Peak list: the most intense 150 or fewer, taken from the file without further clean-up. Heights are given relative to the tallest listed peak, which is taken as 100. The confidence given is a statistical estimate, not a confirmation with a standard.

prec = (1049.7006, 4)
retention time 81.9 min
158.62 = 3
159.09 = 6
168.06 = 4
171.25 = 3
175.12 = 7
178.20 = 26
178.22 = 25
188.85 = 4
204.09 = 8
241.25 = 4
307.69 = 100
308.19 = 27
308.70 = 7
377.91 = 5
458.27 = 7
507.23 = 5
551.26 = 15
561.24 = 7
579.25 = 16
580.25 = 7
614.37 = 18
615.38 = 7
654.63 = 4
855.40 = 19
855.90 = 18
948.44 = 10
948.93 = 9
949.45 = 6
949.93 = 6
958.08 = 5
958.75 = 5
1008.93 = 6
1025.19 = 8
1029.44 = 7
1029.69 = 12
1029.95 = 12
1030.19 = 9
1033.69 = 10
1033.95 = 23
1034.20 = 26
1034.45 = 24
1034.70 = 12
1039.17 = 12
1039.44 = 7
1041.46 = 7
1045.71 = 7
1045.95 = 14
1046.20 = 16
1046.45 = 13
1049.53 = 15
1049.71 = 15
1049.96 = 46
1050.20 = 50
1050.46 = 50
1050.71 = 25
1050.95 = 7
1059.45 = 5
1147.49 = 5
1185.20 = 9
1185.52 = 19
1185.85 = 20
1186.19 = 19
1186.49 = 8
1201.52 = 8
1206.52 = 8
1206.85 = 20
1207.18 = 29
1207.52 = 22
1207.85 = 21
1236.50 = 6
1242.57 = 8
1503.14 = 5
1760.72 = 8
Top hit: TPENHPNDDLTM(ox)NYC(cam)RNPDADTGPWC(cam)FTMDPSVRR (prob. 0.60)
Matched peaks: y5^2 307.69; y5^2 M+1 308.19; p-CH4SO^4 M+2 1034.20; p-CH4SO^4 M+3 1034.45; p-CH4SO^4 M+1 1033.95; y14^2 855.40; y5 614.37; y14^2 M+1 855.90; b5 579.25; a5 551.26; y18-NH3^2 1045.95; y18-NH3^2 M+1 1046.45; p-CH4SO^4 1033.69; y16^2 948.44; y30^3 1206.52; b20^2 1186.49; y29^2 1760.72; y5 M+1 615.38; y5^2 M+2 308.70; y1 175.12; b5-H2O 561.24; imm(W) 159.09; y26^3 1059.45

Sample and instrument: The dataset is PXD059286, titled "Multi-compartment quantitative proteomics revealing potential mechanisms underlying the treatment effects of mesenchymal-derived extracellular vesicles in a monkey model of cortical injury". Derived from Macaca mulatta. Experimental condition: material: depleted plasma; health: cortical injury of primary motor cortex; time: 14 days after injury (before second infusion). The proteins underwent trypsin digestion. Fragmentation was carried out by HCD, with Orbitrap Fusion Lumos as the instrument.